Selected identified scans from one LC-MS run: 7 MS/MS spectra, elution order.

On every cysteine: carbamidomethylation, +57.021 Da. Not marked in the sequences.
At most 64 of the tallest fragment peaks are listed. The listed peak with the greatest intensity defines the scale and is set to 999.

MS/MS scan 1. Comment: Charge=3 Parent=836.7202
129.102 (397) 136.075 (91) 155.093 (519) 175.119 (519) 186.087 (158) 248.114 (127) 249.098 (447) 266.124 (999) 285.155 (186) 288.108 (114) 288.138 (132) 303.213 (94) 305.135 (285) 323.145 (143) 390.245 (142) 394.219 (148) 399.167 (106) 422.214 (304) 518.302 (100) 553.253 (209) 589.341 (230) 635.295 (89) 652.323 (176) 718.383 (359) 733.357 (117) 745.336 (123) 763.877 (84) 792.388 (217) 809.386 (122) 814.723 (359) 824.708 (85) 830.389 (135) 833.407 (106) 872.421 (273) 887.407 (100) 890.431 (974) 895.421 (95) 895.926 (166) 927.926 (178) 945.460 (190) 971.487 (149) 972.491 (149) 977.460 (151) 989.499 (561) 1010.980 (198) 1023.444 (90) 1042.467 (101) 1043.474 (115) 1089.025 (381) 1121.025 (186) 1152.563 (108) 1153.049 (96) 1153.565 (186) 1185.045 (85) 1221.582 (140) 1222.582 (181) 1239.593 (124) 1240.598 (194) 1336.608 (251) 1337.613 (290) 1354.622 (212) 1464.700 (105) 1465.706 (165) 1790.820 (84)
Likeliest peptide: HQGVMVGMGQKDSYVGDEAQSKR as its M+1 isotope (prob. 0.90)
Ion assignments: 136.075 imm. Y | 175.119 y1 | 186.087 int(QG) | 248.114 b2-H2O | 249.098 b2-NH3 | 266.124 b2 | 285.155 int(QGV) | 288.138 int(GVM) | 303.213 y2 | 305.135 b3-H2O | 323.145 b3 | 390.245 y3 | 394.219 a4 | 422.214 b4 | 518.302 y4 | 553.253 b5 | 589.341 y5 | 635.295 b6-NH3 | 652.323 b6 | 718.383 y6 | 830.389 precursor-H2O+++ | 833.407 y7 | 872.421 y8-H2O | 890.431 y8 | 971.487 y9-H2O | 972.491 y9-H2O M+1 | 989.499 y9 | 1152.563 y10 | 1153.565 b11 | 1221.582 y11-H2O | 1222.582 y11-H2O M+1 | 1239.593 y11 | 1240.598 y11 M+1 | 1336.608 y12-H2O | 1337.613 b13-H2O | 1354.622 y12 | 1464.700 y13-H2O | 1465.706 y13-H2O M+1

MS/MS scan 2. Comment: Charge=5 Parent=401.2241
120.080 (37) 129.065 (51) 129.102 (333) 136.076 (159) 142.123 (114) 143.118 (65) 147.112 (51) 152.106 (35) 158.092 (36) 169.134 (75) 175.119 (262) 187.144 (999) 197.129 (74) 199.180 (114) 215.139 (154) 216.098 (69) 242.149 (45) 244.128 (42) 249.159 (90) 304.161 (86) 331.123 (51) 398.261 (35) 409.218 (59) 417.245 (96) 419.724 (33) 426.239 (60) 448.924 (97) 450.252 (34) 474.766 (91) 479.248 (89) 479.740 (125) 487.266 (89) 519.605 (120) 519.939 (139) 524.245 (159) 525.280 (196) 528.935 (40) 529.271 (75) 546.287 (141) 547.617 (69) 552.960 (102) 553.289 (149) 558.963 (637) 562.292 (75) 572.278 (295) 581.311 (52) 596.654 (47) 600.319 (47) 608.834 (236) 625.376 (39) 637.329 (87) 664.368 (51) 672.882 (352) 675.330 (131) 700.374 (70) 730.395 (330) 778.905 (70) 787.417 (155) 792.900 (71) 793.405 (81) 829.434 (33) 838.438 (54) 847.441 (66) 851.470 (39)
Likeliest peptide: ITITNDKGRLSKEEIER (prob. 0.99)
Precursor error: -0.7 ppm
Ion assignments: 158.092 y1-NH3 | 175.119 y1 | 187.144 a2 | 197.129 b2-H2O | 215.139 b2 | 216.098 int(TN) | 244.128 int(DK) | 304.161 y2 | 331.123 int(TND) | 417.245 y3 | 448.924 y11+++ | 487.266 y12+++ | 525.280 y13+++ | 546.287 y4 | 558.963 y14+++ | 596.654 y15+++ | 600.319 y10-NH3++ | 608.834 y10++ | 664.368 y11-NH3++ | 672.882 y11++ | 675.330 y5 | 730.395 y12++ | 778.905 y13-NH3++ | 787.417 y13++ | 829.434 y14-NH3++

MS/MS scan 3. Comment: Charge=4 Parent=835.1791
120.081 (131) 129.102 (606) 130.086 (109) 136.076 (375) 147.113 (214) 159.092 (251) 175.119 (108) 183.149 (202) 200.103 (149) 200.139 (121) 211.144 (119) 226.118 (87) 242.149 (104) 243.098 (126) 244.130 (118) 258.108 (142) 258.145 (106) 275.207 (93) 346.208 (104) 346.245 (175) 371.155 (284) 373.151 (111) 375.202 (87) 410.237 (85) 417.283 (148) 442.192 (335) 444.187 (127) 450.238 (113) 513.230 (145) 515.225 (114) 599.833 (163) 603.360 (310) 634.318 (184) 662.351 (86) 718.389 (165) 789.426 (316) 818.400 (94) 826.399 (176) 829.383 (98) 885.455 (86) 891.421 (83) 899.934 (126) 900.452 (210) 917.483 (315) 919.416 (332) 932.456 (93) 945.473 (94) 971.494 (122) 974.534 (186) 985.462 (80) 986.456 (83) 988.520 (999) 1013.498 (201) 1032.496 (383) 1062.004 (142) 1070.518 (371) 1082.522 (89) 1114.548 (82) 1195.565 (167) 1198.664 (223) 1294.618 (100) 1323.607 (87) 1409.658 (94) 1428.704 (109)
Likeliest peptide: [+43.0058]-AQQAADKYLYVDKNFINNPLAQADWAAKK (prob. 0.99)
Precursor error: -0.5 ppm
Taxon: Homo sapiens
Ion assignments: 120.081 imm. F | 129.102 y1-H2O | 130.086 y1-NH3 | 136.076 imm. Y | 147.113 y1 | 159.092 imm. W | 183.149 int(PL-CO) | 200.103 int(QA) | 200.139 int(AK) | 211.144 int(PL) | 244.130 int(DK) | 258.108 int(AAD) | 275.207 y2 | 346.245 y3 | 373.151 int(ADW) | 375.202 int(NFI) | 410.237 int(PLAQ) | 417.283 y4 | 444.187 int(ADWA) | 450.238 y8-H2O++ | 599.833 y11++ | 603.360 y5 | 718.389 y6 | 789.426 y7 | 826.399 b14++ | 891.421 b15-NH3++ | 899.934 b15++ | 900.452 y8-NH3 | 917.483 y8 | 919.416 b8 | 971.494 y9-NH3 | 988.520 y9 | 1013.498 b17++ | 1032.496 b9 | 1062.004 b18-NH3++ | 1070.518 b18++ | 1195.565 b10 | 1198.664 y11 | 1294.618 b11 | 1409.658 b12

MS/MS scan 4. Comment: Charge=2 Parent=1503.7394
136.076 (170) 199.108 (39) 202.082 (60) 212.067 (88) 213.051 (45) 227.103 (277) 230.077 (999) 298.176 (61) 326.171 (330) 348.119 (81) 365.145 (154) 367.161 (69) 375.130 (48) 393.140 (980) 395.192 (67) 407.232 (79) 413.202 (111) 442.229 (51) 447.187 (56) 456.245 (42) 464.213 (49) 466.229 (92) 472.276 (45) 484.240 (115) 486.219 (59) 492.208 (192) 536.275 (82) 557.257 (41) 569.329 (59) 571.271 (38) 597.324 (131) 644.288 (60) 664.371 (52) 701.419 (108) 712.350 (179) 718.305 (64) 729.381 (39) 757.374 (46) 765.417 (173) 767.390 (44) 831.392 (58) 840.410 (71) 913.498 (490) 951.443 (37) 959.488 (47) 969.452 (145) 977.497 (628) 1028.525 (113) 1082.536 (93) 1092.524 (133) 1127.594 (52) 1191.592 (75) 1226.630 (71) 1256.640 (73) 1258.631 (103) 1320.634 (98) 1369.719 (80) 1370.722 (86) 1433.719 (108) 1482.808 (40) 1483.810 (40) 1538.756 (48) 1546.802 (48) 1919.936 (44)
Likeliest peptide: DNYVPEVSALDQEIIEVDPDTKEM[+15.9949]LK (prob. 0.99)
Precursor error: +7.2 ppm
Taxon: Homo sapiens
Ion assignments: 136.076 imm. Y | 199.108 int(PE-CO) | 202.082 a2 | 212.067 b2-H2O | 213.051 b2-NH3 | 227.103 int(PE) | 230.077 b2 | 326.171 int(VPE) | 365.145 a3 | 375.130 b3-H2O | 393.140 b3 | 407.232 y3 | 413.202 int(PEVS) | 442.229 int(PDTK) | 464.213 a4 | 472.276 y4-CH4SO | 484.240 int(PEVSA) | 486.219 int(LDQE) | 492.208 b4 | 536.275 y4 | 571.271 int(PDTKE) | 597.324 int(PEVSAL) | 664.371 y5 | 701.419 y6-CH4SO | 718.305 b6 | 765.417 y6 | 913.498 y8-CH4SO | 959.488 y8-H2O | 977.497 y8 | 1028.525 y9-CH4SO | 1092.524 y9 | 1127.594 y10-CH4SO | 1191.592 y10 | 1256.640 y11-CH4SO | 1320.634 y11 | 1369.719 y12-CH4SO | 1370.722 y12-CH4SO M+1 | 1433.719 y12 | 1482.808 y13-CH4SO | 1483.810 y13-CH4SO M+1 | 1546.802 y13

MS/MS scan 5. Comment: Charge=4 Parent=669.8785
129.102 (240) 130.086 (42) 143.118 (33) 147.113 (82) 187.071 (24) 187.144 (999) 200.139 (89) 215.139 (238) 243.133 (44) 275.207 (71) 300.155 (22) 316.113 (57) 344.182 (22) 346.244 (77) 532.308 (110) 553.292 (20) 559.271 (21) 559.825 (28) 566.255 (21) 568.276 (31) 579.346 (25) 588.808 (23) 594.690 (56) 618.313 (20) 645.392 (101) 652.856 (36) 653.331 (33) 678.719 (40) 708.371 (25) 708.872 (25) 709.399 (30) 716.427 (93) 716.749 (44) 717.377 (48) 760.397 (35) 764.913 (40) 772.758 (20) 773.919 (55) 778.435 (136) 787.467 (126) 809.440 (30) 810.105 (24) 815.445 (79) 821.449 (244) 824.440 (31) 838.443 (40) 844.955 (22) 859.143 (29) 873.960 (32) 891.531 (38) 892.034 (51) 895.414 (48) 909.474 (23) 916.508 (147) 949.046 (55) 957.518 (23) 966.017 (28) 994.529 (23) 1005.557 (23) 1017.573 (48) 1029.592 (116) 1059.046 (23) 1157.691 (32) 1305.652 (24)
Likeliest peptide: TLEGELHDLRGQVAKLEAALGEAKK (prob. 0.99)
Precursor error: +9.1 ppm
Taxon: Homo sapiens
Ion assignments: 129.102 y1-H2O | 130.086 y1-NH3 | 147.113 y1 | 187.071 int(EG) | 187.144 a2 | 200.139 int(AK) | 215.139 b2 | 243.133 int(LE) | 275.207 y2 | 300.155 int(LEG) | 316.113 int(EGE) | 344.182 b3 | 346.244 y3 | 532.308 y5 | 579.346 y11++ | 594.690 y17+++ | 645.392 y6 | 678.719 y19+++ | 716.427 y7 | 760.397 b14++ | 778.435 y22+++ | 787.467 y8 | 815.445 b15-H2O++ | 821.449 y23+++ | 824.440 b15++ | 859.143 y24+++ | 891.531 y17++ | 892.034 y17++ M+1 | 895.414 b8 | 916.508 y9 | 949.046 y18++ | 1017.573 y19++ | 1029.592 y10 | 1157.691 y11

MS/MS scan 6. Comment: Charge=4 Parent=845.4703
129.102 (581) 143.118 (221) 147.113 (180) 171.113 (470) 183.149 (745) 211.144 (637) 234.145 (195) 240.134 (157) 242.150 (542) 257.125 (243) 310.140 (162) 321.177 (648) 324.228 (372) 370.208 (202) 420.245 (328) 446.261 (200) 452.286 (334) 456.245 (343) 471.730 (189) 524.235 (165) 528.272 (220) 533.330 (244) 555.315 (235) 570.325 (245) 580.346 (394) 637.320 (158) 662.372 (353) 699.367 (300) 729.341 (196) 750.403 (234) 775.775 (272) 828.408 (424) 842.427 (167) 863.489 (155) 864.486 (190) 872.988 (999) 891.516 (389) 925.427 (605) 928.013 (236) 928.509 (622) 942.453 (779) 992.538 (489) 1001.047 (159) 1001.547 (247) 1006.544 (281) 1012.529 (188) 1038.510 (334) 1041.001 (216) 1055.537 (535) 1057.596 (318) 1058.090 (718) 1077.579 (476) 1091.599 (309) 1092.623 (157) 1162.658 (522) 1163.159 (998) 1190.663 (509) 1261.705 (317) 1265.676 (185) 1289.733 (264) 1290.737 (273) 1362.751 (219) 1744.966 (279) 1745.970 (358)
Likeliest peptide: [+43.0058]-GLDKLEENLPILQQPTEKVLADTKELVSSK (prob. 0.99)
Precursor error: +6.7 ppm
Taxon: Homo sapiens
Ion assignments: 129.102 y1-H2O | 147.113 y1 | 183.149 int(LP-CO) | 211.144 int(LP) | 234.145 y2 | 242.150 int(LQ) | 257.125 int(QQ) | 321.177 y3 | 324.228 int(LPI) | 370.208 int(LQQ) | 420.245 y4 | 446.261 y8++ | 452.286 int(PILQ) | 456.245 int(PTEK) | 471.730 b8++ | 528.272 b9++ | 533.330 y5 | 555.315 int(PTEKV) | 570.325 b5 | 580.346 int(PILQQ) | 662.372 y6 | 699.367 b6 | 828.408 b7 | 872.988 y16++ | 891.516 y8 | 925.427 b8-NH3 | 928.013 y17-H2O++ | 928.509 y17-NH3++ | 942.453 b8 | 992.538 y18-NH3++ | 1001.047 y18++ | 1001.547 y18++ M+1 | 1006.544 y9 | 1038.510 b9-NH3 | 1055.537 b9 | 1057.596 y19++ | 1058.090 y19++ M+1 | 1077.579 y10 | 1162.658 y21++ | 1163.159 y21++ M+1 | 1190.663 y11 | 1265.676 b11 | 1289.733 y12 | 1290.737 y12 M+1 | 1744.966 y16 | 1745.970 y16 M+1

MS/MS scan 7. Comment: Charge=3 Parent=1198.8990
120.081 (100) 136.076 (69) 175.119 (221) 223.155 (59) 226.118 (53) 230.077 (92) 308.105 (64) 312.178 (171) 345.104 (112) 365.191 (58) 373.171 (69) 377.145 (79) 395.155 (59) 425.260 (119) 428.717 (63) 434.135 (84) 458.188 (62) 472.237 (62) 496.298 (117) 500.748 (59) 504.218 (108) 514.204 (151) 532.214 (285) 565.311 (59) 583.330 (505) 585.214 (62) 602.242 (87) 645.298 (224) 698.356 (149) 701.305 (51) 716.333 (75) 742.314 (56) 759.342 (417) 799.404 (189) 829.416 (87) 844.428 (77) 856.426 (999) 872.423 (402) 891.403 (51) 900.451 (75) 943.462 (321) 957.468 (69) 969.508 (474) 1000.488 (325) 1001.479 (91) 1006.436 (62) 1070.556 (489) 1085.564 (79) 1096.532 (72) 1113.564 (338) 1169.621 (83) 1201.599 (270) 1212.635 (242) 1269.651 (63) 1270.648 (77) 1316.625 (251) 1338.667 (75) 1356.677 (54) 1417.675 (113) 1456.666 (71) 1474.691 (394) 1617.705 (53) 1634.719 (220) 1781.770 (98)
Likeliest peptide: [+43.0058]-TYSHLNIAGLVGSIDNDFCGTDMTIGTDSALHR (prob. 0.99)
Precursor error: +6.6 ppm
Taxon: Homo sapiens
Ion assignments: 120.081 imm. F | 136.076 imm. Y | 175.119 y1 | 230.077 int(DN) | 308.105 int(FC) | 312.178 y2 | 345.104 int(DND) | 365.191 int(HLN) | 373.171 int(GSID) | 377.145 b3-H2O | 395.155 b3 | 425.260 y3 | 428.717 y8++ | 434.135 int(CGTD) | 458.188 int(IDND) | 472.237 b8++ | 496.298 y4 | 500.748 b9++ | 504.218 a4 | 514.204 b4-H2O | 532.214 b4 | 583.330 y5 | 645.298 b5 | 698.356 y6 | 742.314 b6-NH3 | 759.342 b6 | 799.404 y7 | 844.428 a7 | 856.426 y8 | 872.423 b7 | 891.403 y16++ | 943.462 b8 | 969.508 y9 | 1000.488 b9 | 1070.556 y10 | 1096.532 b10-NH3 | 1113.564 b10 | 1201.599 y11 | 1212.635 b11 | 1269.651 b12 | 1270.648 b12 M+1 | 1316.625 y12 | 1338.667 b13-H2O | 1356.677 b13 | 1417.675 y13 | 1474.691 y14 | 1617.705 y15-NH3 | 1634.719 y15

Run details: Organism of origin: Homo sapiens. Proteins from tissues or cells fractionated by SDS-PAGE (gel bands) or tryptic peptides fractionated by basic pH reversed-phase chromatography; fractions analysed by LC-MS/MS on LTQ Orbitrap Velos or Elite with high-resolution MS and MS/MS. The peptides come from proteins digested with trypsin. Fragmentation was done with HCD.